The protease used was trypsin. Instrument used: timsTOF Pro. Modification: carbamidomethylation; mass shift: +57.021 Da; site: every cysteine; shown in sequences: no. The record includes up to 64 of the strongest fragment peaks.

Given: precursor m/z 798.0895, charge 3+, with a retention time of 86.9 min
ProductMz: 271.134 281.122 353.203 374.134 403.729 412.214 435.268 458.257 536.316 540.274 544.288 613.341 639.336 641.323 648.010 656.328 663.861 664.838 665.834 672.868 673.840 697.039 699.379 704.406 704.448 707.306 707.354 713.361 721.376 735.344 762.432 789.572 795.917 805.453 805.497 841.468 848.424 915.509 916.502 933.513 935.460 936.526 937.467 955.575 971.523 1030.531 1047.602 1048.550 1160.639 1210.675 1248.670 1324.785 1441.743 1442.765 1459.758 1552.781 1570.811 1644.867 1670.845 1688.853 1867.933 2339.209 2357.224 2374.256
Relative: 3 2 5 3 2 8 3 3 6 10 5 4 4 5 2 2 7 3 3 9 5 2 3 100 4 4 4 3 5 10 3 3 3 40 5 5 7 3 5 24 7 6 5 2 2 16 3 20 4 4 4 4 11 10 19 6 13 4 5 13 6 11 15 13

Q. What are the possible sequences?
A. TVSFHYLSLPSNLQTPATLFR, firm, 99%

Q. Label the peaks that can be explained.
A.
435.268  y_3
458.257  y_8-H2O++
536.316  y_4
540.274  internal PSNLQ
641.323  internal PSNLQT
663.861  y_12-H2O++
664.838  b_12-H2O++
672.868  y_12++
673.840  b_12++
704.406  y_6
721.376  b_13-H2O++
735.344  b_6
805.453  y_7
848.424  b_7
915.509  y_8-H2O
933.513  y_8
935.460  b_8
1030.531  b_9-H2O
1048.550  b_9
1160.639  y_10
1441.743  b_13-H2O
1459.758  b_13
1670.845  b_15-H2O
1688.853  b_15

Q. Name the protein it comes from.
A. Fibulin 7 (LOC110503005, A0A8C7T2A4, Oncorhynchus mykiss), residues 396 to 416; it is shared, with other genes numbering 5.

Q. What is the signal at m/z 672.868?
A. The peak at m/z 672.868 is y_12++: the last 12 residues (PSNLQTPATLFR), charge 2+.

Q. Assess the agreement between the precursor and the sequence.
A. Calculation gives m/z 798.0935, hence an error of -5.0 ppm.